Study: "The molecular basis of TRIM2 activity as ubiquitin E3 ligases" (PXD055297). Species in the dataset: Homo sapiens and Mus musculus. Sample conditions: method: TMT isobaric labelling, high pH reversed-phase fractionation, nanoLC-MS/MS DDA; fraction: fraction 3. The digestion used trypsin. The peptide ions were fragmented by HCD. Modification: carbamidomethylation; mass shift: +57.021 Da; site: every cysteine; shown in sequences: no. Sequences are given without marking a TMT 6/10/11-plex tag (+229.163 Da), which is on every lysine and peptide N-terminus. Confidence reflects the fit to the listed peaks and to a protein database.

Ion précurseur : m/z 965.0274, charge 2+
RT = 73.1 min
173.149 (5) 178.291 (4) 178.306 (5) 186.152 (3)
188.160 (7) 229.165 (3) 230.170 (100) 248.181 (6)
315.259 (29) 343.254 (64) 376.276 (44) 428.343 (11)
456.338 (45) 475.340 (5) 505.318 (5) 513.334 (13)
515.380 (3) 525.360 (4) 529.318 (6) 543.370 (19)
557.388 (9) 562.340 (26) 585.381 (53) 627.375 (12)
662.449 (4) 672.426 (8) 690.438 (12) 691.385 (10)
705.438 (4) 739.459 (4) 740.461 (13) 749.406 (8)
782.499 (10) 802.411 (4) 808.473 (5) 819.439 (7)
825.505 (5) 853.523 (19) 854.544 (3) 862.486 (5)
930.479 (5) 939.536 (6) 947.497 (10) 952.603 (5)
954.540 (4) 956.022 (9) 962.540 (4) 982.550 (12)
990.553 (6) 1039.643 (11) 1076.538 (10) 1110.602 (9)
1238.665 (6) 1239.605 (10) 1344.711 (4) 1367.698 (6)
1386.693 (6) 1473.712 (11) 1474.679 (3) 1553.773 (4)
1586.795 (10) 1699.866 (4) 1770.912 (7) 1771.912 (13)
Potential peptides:
#1 LLSFYEQQEGEK - 0.90
Modified residues: only the fixed ones
Formula: C82[13C]8H139N17[15N]2O27
Monoisotopic mass: 1928.0297 Da
Error: +5.5 ppm
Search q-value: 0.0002
From protein: General transcription and DNA repair factor IIH helicase subunit XPD (Ercc2, O08811)
Location: 90-101
Protein's organism: Mus musculus
Order not fixed by the main ion series: none
What each peak is:
y1 376.276
y2 505.318
y3 562.340
y4 691.385
y5 819.439
y6 947.497
y7 1076.538
y8 1239.605
y9 1386.693
y10 1473.712
y11 1586.795
b1 343.254
b2 456.338
b3 543.370
b4 690.438
b6 982.550
b7 1110.602
b8 1238.665
b9 1367.698
b11 1553.773
y5-NH3 802.411
y6-NH3 930.479
b3-H2O 525.360
b4-H2O 672.426
a1 315.259
a2 428.343
a3 515.380
precursor-H2O 2+ 956.022
whole tag 230.170